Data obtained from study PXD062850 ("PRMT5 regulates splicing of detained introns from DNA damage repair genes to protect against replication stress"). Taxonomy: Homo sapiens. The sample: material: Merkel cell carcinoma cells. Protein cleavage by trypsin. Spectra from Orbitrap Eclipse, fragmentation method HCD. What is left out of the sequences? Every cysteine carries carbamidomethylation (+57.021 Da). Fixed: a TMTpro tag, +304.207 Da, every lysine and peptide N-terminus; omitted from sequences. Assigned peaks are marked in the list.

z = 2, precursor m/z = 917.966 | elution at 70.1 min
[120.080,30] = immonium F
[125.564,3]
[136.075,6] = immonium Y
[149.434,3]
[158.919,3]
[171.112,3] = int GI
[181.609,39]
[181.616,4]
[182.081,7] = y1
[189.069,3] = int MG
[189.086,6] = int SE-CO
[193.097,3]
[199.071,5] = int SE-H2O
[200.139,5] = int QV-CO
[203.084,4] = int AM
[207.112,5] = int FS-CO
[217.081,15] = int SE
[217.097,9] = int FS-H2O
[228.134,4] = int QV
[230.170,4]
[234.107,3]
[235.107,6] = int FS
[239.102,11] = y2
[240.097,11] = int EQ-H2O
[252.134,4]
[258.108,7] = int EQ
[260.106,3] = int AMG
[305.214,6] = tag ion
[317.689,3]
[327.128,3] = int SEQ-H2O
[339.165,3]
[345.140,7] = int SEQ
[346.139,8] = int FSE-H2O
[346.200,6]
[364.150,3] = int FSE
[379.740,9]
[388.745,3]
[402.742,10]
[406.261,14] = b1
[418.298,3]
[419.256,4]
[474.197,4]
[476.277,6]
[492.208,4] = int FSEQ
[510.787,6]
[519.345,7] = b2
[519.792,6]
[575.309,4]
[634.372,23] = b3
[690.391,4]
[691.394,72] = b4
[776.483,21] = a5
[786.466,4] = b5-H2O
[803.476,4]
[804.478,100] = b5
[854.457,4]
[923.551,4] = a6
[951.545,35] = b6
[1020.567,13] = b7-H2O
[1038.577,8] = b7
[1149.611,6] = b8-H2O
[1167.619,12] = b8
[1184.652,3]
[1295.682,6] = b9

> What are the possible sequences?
{"TLDGIFSEQVAMGY": "99%"}